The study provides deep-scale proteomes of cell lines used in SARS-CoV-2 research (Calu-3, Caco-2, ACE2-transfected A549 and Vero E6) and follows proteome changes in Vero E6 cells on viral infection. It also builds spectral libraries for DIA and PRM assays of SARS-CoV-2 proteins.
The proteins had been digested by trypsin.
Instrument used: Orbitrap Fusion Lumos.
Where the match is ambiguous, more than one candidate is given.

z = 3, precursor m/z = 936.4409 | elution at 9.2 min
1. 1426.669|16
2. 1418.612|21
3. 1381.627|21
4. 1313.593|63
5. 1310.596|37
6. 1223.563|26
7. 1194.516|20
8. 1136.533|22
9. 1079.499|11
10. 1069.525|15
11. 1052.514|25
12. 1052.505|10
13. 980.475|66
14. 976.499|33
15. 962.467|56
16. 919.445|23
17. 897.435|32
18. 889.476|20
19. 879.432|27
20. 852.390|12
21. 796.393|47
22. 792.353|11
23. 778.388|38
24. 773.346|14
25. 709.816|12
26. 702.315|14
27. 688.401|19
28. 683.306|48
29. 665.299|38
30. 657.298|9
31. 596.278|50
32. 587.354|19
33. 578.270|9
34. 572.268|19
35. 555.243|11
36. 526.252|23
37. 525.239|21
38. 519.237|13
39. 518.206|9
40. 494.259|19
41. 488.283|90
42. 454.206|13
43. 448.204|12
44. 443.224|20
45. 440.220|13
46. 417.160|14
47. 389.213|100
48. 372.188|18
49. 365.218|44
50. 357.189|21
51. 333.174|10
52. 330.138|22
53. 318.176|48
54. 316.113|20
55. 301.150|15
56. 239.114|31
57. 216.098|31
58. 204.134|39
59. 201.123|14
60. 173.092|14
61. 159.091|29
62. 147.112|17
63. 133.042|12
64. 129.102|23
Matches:
1. THSQAASLTTAEDLASSC(+57.02)SSNTVVANGK	very strong
Mass error: -1.1 ppm
Intensity explained: 73%
Bond coverage: 22 of 27
Precursor neutral mass: 2806.301 Da
Residues whose order the peaks leave open: T1-H2, S3-Q4, T10-A11, E12-D13, S20-N21
Assigned peaks: 389.213 y4 | 488.283 y5 | 980.475 b10-H2O | 1313.593 b13 | 596.278 b6 | 683.306 b7 | 318.176 y3 | 796.393 b8 | 204.134 y2 | 665.299 b7-H2O | 778.388 b8-H2O | 1310.596 y13 | 976.499 y10 | 897.435 b9 | 216.098 int. SQ | 239.114 b2 | 879.432 b9-H2O | 1223.563 y12 | 129.102 y1-H2O | 526.252 b11-H2O 2+ | 1136.533 y11 | 1381.627 y14 | 525.239 b5 | 889.476 y9 | 316.113 int. AED | 587.354 y6 | 688.401 y7 | 372.188 y4-NH3 | 147.112 y1 | 1426.669 b14 | 301.150 y3-NH3 | 1069.525 b11 | 417.160 int. TAED | 173.092 int. TA | 201.123 int. SL | 454.206 b4 | 440.220 b9-H2O 2+ | 133.042 imm. C(cam) | 1052.505 b11-NH3 | 578.270 b6-H2O | 657.298 b13 2+